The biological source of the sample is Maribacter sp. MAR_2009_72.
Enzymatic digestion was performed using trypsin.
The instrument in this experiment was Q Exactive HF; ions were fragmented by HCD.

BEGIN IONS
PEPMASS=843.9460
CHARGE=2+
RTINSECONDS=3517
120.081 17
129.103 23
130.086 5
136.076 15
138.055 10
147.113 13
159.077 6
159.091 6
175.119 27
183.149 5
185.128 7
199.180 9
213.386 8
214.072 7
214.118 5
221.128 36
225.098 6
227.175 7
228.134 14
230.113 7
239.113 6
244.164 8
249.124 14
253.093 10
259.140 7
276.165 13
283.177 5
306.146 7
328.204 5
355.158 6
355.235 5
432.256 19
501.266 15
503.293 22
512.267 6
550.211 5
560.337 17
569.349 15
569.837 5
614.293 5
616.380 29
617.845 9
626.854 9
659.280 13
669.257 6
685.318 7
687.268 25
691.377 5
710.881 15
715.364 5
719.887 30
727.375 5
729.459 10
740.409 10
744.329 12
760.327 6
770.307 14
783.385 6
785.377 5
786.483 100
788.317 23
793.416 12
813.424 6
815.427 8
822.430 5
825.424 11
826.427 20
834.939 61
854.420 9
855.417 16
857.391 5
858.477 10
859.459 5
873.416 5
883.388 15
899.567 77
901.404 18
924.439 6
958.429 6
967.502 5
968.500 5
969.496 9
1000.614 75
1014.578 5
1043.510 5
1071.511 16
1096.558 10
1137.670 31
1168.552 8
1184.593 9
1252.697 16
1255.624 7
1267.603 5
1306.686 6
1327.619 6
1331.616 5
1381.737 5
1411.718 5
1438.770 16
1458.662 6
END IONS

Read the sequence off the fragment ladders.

Given a precursor m/z of 843.9460 and a charge of 2+, the neutral mass equals 1685.877 Da.

y series (read from the C-terminus; start 19.018, water plus a proton):
y1 175.119: +156.101 = R
y2 276.165: +101.046 = T
y ion 432.256: +156.091 = a gap that fits R, or G + V (order open)
y ion 503.293: +71.037 = A
y ion 616.380: +113.087 = L/I
y ion 729.459: +113.079 = L/I
y ion 786.483: +57.024 = G
y ion 899.567: +113.084 = L/I
y ion 1000.614: +101.047 = T
y ion 1137.670: +137.056 = H
y ion 1252.697: +115.027 = D
y ion 1381.737: +129.040 = E
y ion 1438.770: +57.033 = G
Remainder from the last y ion to MH+: 248.11 = a gap that fits F + T (order open)

With a proton (1.007) as the starting point, the b ladder from the N-terminus reads:
b2 249.124: +248.117 = a gap that fits F + T (order open)
b3 306.146: +57.022 = G
b5 550.211: +244.065 = a gap that fits D + E (order open)
b6 687.268: +137.057 = H
b7 788.317: +101.049 = T
b8 901.404: +113.087 = L/I
b9 958.429: +57.025 = G
b10 1071.511: +113.082 = L/I
b11 1184.593: +113.082 = L/I
b12 1255.624: +71.031 = A
b ion 1411.718: +156.094 = a gap that fits R, or G + V (order open)
MH+ less water exceeds the last b ion by 257.16, corresponding to a gap that fits E + K, or R + T (order open)

Partial sequence: {248.117}GEDHTLGLLA{156.094}TR. Leu and Ile weigh the same, so both are written L.

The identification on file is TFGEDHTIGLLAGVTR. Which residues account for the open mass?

The gap of 248.117 is TF, calculated 248.116.
The gap of 156.094 is GV, calculated 156.090.
Whole peptide: calculated 1685.874 Da, measured 1685.877.

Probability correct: 0.99
Ion assignments:
120.081	imm. F
175.119	y1
185.128	int. LA
199.180	int. LL-28
221.128	a2
225.098	int. DH-28
227.175	int. LL
228.134	int. AGV
239.113	int. HT
249.124	b2
253.093	int. DH
259.140	y2-17
276.165	y2
306.146	b3
355.235	int. GLLA
432.256	y4
503.293	y5
550.211	b5
560.337	y11-18(2+)
569.349	y11(2+)
616.380	y6
617.845	y12-18(2+)
626.854	y12(2+)
659.280	a6
669.257	b6-18
687.268	b6
691.377	y13(2+)
710.881	y14-18(2+)
719.887	y14(2+)
729.459	y7
760.327	a7
770.307	b7-18
786.483	y8
788.317	b7
793.416	y15(2+)
834.939	p-18(2+)
883.388	b8-18
899.567	y9
901.404	b8
958.429	b9
1000.614	y10
1043.510	a10
1071.511	b10
1137.670	y11
1184.593	b11
1252.697	y12
1255.624	b12
1381.737	y13
1411.718	b14
1438.770	y14